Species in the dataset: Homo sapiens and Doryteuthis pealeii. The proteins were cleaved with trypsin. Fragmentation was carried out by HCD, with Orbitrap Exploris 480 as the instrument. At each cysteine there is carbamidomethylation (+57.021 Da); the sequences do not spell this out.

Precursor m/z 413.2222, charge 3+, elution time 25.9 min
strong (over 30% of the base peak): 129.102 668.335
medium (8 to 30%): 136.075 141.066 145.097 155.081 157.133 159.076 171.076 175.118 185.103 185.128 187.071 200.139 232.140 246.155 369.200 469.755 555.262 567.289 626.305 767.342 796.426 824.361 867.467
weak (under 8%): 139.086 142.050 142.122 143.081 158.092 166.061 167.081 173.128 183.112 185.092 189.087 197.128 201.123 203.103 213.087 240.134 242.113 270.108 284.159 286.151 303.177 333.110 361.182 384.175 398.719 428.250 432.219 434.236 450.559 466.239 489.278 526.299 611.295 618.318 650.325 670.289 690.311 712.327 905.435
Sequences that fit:
1. GELAAKTTYQR 99%
Mods: none | Monoisotopic mass: 1236.6463 Da | Precursor mass error: -1.2 ppm | Explained intensity: 33% | Backbone bonds with an ion: 9 of 10 | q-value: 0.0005 | From protein: 70 kDa neurofilament protein (Q01241) | Residues: 495-505 | Neutral mass: 1236.645 Da
Labelled peaks: y(5) = 668.335, a(2) = 159.076, y(1) = 175.118, b(2) = 187.071, y(4) = 567.289, Y immonium = 136.075, y(8) 2+ = 469.755, y(7) = 867.467, y(6) = 796.426, y(6) 2+ = 398.719, y(3) = 466.239, y(2) = 303.177, y(5)-H2O = 650.325, y(7) 2+ = 434.236, y(9) 2+ = 526.299, y(1)-NH3 = 158.092, y(2)-NH3 = 286.151